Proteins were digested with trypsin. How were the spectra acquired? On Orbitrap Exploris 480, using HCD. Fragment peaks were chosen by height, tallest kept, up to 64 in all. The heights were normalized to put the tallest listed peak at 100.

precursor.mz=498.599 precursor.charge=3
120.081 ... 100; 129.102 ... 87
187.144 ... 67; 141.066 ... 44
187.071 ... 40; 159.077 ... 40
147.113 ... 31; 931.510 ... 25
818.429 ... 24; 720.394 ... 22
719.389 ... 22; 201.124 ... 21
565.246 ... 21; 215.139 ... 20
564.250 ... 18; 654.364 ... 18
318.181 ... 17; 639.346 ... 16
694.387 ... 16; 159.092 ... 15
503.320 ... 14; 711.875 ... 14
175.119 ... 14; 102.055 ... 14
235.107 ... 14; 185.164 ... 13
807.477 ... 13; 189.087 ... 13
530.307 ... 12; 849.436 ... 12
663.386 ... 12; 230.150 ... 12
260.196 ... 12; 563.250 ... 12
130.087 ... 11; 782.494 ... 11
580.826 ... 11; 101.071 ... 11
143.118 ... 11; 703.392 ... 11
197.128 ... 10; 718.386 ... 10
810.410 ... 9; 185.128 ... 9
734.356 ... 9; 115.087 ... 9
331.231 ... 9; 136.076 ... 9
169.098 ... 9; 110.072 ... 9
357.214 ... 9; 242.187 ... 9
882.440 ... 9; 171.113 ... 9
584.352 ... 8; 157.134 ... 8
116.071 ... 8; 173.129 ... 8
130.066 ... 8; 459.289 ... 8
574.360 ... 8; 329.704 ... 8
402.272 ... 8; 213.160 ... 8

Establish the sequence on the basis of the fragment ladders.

The precursor appears at m/z 498.599 with charge 3+; its neutral mass is 1492.775 Da.

Beginning at water plus a proton (19.018), read the y ions from the C-terminus:
y1 147.113: +128.095 = K
y2 260.196: +113.083 = L/I
y3 331.231: +71.035 = A
y4 402.272: +71.041 = A
y5 503.320: +101.048 = T
y6 574.360: +71.040 = A
y7 703.392: +129.032 = E
y8 818.429: +115.037 = D
y9 931.510: +113.081 = L/I
Step from the final y ion to the whole peptide (MH+): 562.27 = an unassigned stretch

That gives {562.27}LDEATAALK; these steps do not settle the rest. L stands for leucine or isoleucine, which have the same mass.

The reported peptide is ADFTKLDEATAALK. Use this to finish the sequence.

562.27 Da is ADFTK, whose residues add up to 562.275.
Total: 1492.777 Da calculated, 1492.775 Da from the precursor.

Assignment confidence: secure
Assignments:
147.113,y1
260.196,y2
331.231,y3
402.272,y4
503.320,y5
574.360,y6
703.392,y7
818.429,y8
931.510,y9
530.307,y10(2+)
580.826,y11(2+)
654.364,y12(2+)
711.875,y13(2+)
187.071,b2
129.102,y1-H2O
130.087,y1-NH3
242.187,y2-H2O
159.077,a2
357.214,internal KLD
102.055,imm(E)
120.081,imm(F)